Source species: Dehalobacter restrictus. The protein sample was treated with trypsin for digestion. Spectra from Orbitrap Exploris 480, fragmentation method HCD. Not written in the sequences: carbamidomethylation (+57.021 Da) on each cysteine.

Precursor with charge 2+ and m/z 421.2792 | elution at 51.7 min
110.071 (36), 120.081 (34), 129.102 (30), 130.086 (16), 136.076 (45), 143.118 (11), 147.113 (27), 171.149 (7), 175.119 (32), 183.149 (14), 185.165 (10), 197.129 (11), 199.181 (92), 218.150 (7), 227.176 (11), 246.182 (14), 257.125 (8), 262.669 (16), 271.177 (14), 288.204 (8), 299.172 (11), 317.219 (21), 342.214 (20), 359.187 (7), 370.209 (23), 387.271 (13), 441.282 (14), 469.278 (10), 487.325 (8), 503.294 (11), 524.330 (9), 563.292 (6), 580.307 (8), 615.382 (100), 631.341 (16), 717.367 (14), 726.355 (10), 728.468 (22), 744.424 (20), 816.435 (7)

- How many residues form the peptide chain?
  9 residues in total.

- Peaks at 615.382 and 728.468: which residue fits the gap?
  It works out to 113.086, which fits leucine or isoleucine (L/I) (residue mass 113.084).

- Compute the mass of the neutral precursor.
  A neutral mass of 840.544 Da follows from (m/z − 1.00728) × 2.

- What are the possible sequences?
  IIGAGIAVK (99%)

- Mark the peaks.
  129.102 y_1-H2O | 130.086 y_1-NH3 | 147.113 y_1 | 199.181 a_2 | 227.176 b_2 | 246.182 y_2 | 299.172 int(IGAG) | 317.219 y_3 | 487.325 y_5 | 615.382 y_7 | 728.468 y_8

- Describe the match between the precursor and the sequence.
  Calc. m/z 421.2789, error +0.7 ppm.